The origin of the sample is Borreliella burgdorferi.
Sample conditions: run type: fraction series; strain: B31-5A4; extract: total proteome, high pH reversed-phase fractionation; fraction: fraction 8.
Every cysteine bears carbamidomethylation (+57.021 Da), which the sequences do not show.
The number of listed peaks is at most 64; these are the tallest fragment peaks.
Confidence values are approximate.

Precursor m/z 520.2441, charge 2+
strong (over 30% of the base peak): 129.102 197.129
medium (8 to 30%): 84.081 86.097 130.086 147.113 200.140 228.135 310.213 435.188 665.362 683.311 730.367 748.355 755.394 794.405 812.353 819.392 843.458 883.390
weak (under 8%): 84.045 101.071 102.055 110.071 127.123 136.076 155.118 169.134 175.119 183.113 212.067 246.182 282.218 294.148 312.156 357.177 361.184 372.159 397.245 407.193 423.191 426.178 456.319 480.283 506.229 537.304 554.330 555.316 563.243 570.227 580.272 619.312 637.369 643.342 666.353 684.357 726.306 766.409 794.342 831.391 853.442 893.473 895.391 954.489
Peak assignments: no ion series assigned
Leading candidate: no reliable match
Precursor neutral mass: 1038.474 Da